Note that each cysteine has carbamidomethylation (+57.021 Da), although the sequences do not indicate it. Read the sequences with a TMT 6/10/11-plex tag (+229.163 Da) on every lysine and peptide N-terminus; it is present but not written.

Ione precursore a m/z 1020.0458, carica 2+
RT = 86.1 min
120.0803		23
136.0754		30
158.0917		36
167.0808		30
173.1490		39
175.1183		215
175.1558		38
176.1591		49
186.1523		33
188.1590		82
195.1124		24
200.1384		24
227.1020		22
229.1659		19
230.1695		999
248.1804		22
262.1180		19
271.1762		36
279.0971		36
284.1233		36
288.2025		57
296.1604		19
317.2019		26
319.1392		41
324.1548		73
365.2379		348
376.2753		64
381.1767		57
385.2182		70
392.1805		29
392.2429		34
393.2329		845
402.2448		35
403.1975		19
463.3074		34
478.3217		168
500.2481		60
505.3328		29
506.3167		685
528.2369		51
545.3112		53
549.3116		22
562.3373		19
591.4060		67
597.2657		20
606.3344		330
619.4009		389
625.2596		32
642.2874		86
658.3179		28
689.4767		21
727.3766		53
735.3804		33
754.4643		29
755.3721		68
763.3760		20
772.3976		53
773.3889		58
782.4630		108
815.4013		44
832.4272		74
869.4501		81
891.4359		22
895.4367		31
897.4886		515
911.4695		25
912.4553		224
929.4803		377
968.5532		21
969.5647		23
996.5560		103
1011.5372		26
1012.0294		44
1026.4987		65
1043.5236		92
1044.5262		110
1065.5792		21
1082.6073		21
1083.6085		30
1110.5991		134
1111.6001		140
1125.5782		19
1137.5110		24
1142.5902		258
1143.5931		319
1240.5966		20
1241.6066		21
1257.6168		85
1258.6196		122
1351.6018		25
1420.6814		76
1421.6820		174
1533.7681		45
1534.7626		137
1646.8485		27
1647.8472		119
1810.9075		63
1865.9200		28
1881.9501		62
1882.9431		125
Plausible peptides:
1. YLLYDVNPPEGFNLR (confidence 0.99)
Formula: C93[13C]4H144N21[15N]O26
Calculated mass: 2038.0727 Da
Error: +2.1 ppm
Matched intensity: 79%
Cleavages seen: 14 of 14
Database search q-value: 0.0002
Precursor neutral mass: 2038.077 Da
Peaks accounted for:
* 230.1695 = tag ion
* 393.2329 = b1
* 506.3167 = b2
* 897.4886 = b5
* 619.4009 = b3
* 929.4803 = y8
* 365.2379 = a1
* 606.3344 = y5
* 1143.5931 = y10 iso1
* 1142.5902 = y10
* 912.4553 = y8-NH3
* 175.1183 = y1
* 478.3217 = a2
* 1111.6001 = b7 iso1
* 1110.5991 = b7
* 1258.6196 = y11 iso1
* 1044.5262 = y9 iso1
* 782.4630 = b4
* 996.5560 = b6
* 1043.5236 = y9
* 642.2874 = PPEGFN internal
* 1257.6168 = y11
* 1420.6814 = y12
* 832.4272 = y7
* 324.1548 = PPE internal
* 385.2182 = y3-NH3
* 591.4060 = a3
* 1026.4987 = y9-NH3
* 288.2025 = y2
* 381.1767 = PPEG internal
* 1533.7681 = y13
* 815.4013 = y7-NH3
* 319.1392 = GFN internal
* 271.1762 = y2-NH3
* 284.1233 = PEG internal
* 158.0917 = y1-NH3
* 279.0971 = YD internal
* 402.2448 = y3
* 735.3804 = y6
* 136.0754 = immonium Y
* 754.4643 = a4
* 392.1805 = LYD internal
* 658.3179 = PEGFNL internal
* 1646.8485 = y14
* 911.4695 = y8-H2O
* 195.1124 = PP internal
* 120.0803 = immonium F
* 549.3116 = y4
* 227.1020 = PE internal
* 1241.6066 = y11-NH3 iso1
* 1082.6073 = a7
* 1240.5966 = y11-NH3
* 262.1180 = FN internal

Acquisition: Species in the dataset: Homo sapiens and Mus musculus. The sample: method: TMT isobaric labelling, high pH reversed-phase fractionation, nanoLC-MS/MS DDA; fraction: fraction 3. The enzyme used for digestion was trypsin. Fragment ions were generated by HCD.